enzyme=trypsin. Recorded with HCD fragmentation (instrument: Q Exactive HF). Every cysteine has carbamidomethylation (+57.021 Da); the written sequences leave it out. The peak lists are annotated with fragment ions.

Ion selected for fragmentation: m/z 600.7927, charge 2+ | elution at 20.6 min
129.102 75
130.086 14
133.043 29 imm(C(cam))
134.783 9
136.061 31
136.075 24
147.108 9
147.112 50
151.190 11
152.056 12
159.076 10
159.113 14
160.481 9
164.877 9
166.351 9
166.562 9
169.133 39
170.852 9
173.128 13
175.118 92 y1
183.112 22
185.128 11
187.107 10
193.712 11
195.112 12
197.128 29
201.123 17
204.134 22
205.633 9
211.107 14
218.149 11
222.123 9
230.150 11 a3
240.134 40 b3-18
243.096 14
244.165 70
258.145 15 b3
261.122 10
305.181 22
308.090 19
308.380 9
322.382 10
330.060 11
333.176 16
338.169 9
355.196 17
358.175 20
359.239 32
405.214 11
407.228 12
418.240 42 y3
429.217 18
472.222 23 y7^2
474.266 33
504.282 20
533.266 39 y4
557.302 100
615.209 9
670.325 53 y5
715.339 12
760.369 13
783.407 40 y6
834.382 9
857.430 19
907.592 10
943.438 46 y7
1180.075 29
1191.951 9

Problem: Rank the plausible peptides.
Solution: GSICLHDKDR - confident

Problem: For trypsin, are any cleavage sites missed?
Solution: Yes: after K8 (1 in all).

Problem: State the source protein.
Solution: Acyl-coenzyme A thioesterase MBLAC2 (MBLAC2, Q68D91), residues 173 to 182.

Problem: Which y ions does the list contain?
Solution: y1, y3, y4, y5, y6 and y7.

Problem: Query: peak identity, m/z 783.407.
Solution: The ion at m/z 783.407 is y6, corresponding to the last 6 residues (LHDKDR), charge 1+.